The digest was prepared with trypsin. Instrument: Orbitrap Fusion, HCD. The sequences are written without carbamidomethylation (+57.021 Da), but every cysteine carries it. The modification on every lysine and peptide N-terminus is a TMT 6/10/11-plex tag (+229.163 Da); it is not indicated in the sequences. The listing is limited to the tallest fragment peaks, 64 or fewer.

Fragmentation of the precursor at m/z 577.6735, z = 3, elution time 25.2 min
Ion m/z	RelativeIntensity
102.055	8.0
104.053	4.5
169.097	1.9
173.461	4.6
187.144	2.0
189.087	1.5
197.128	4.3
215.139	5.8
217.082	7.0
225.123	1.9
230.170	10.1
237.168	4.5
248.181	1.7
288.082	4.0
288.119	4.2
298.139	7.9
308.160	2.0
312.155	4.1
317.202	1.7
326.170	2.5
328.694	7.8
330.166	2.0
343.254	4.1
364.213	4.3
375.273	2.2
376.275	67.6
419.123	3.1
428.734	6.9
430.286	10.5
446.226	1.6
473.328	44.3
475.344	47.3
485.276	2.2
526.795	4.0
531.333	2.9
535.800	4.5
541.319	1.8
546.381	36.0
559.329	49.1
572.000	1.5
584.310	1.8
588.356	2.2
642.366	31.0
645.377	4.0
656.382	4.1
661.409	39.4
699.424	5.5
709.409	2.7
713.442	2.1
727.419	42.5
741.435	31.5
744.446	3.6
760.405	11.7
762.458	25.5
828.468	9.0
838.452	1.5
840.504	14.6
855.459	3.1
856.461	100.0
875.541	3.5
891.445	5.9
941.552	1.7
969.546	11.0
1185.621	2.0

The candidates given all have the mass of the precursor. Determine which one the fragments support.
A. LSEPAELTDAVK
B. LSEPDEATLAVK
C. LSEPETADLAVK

LSEPAELTDAVK, option A. The matched b and y ions number 14 for A, 8 for B and 8 for C.

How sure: very likely, 90%
Peak annotations:
b(6): 856.461
y(1): 376.275
b(3): 559.329
y(2): 475.344
b(5): 727.419
y(4): 661.409
y(3): 546.381
y(5): 762.458
b(7): 969.546
b(2): 430.286
tag ion: 230.170
a(6): 828.468
E immonium: 102.055
int. EPA: 298.139
int. SE: 217.082
int. LT: 215.139
a(5): 699.424
int. LT-H2O: 197.128
int. TDA: 288.119
int. LTD-H2O: 312.155
b(4): 656.382
b(1): 343.254
y(5)-H2O: 744.446
y(6): 875.541
a(3): 531.333
b(5)-H2O: 709.409
int. LTD: 330.166
int. LT-CO: 187.144
b(9): 1185.621
int. PA: 169.097
b(3)-H2O: 541.319
a(7): 941.552
b(6)-H2O: 838.452
int. SE-CO: 189.087